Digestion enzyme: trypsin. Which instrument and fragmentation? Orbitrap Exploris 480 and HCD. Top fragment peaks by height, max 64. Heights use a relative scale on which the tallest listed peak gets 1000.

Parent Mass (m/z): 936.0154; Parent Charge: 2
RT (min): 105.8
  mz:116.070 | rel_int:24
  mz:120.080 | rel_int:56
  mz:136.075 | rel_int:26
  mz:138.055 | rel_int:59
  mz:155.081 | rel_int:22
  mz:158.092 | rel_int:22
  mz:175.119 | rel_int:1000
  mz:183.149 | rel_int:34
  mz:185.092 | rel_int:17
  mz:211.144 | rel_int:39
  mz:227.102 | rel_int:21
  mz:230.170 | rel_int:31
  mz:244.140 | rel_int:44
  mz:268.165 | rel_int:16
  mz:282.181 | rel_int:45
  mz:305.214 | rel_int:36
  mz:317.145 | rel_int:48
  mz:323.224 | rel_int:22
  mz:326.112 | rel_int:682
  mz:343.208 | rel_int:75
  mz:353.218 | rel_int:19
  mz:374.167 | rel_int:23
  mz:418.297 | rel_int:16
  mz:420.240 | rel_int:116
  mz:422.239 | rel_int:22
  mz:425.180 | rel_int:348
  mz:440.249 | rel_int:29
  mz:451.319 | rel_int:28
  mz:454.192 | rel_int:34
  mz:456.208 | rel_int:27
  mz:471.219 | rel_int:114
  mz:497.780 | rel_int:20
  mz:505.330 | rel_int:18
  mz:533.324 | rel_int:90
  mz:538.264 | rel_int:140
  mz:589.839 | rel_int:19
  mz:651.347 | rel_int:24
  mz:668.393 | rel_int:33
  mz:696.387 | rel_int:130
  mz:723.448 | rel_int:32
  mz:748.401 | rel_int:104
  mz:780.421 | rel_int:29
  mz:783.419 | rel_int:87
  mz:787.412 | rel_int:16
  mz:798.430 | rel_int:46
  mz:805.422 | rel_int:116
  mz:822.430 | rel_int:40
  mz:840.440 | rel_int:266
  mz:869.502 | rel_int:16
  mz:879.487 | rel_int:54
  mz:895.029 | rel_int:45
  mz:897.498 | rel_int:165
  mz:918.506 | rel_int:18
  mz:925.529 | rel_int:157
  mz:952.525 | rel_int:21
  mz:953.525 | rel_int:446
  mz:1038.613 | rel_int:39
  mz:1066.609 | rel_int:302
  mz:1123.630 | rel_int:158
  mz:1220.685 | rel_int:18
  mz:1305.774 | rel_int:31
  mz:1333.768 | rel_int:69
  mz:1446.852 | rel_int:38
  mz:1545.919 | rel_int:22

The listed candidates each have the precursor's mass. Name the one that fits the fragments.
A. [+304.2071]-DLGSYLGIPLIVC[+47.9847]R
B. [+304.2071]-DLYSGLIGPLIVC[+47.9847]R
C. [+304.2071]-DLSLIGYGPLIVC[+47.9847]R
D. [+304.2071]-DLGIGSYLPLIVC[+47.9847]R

The answer is B, [+304.2071]-DLYSGLIGPLIVC[+47.9847]R. The matched b and y ions number 16 for A, 20 for B, 15 for C and 13 for D.

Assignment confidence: 0.90
Fragment annotation: 175.119 y1 | 326.112 y2 | 953.525 b6 | 425.180 y3 | 1066.609 b7 | 840.440 b5 | 1123.630 b8 | 925.529 a6 | 538.264 y4 | 696.387 b3 | 420.240 b1 | 805.422 y7 | 748.401 y6 | 533.324 b2 | 783.419 b4 | 1333.768 b10 | 822.430 b5-H2O | 1038.613 a7 | 211.144 PL internal | 1446.852 b11 | 305.214 tag ion | 183.149 PL-CO internal | 668.393 a3 | 1305.774 a10 | 136.075 Y immonium | 651.347 y5 | 155.081 GP internal | 158.092 y1-NH3 | 1545.919 b12 | 918.506 y8 | 1220.685 b9 | 505.330 a2 | 268.165 IGP internal